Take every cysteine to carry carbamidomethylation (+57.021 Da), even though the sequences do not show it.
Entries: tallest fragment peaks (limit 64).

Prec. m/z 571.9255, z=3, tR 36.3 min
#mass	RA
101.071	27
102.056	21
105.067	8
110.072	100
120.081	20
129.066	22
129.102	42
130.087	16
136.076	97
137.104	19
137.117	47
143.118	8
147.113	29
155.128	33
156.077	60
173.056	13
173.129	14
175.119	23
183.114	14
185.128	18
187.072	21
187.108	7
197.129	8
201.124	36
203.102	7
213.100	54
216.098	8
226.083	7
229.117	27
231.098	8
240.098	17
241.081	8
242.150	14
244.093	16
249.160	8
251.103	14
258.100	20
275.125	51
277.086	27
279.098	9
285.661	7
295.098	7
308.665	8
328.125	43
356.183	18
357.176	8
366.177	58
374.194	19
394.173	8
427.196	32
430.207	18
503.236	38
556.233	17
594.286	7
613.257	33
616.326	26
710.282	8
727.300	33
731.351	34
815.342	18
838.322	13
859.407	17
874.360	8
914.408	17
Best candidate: HHVELDQQNGEVDGH, 99%
Calculated mass: 1712.7503 Da | Mass error: +2.6 ppm | Protein's organism: Homo sapiens
Assignments: {"110.072": "Imm-H", "156.077": "y1", "366.177": "b6 2+", "213.100": "y2", "275.125": "b2", "328.125": "y3", "503.236": "b4", "201.124": "internal VE-CO", "731.351": "b6", "613.257": "y6", "727.300": "y7", "427.196": "y4", "101.071": "Imm-Q", "229.117": "internal VE", "616.326": "b5", "187.072": "internal GE", "102.056": "Imm-E", "374.194": "b3", "356.183": "b3-H2O", "430.207": "b7 2+", "556.233": "y5", "859.407": "b7", "244.093": "internal DQ", "173.056": "internal DG", "710.282": "y7-NH3", "357.176": "b6-H2O 2+", "308.665": "b5 2+", "216.098": "internal DQ-CO"}

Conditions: The sample was sourced from Homo sapiens. Sample conditions: material: formalin-fixed paraffin-embedded tumor tissue; clinical group: diffuse large B-cell lymphoma; mixed: patient tumor and super-SILAC cell line standard; extract: tryptic peptides, strong anion exchange fractionation. Fragmentation was carried out by HCD.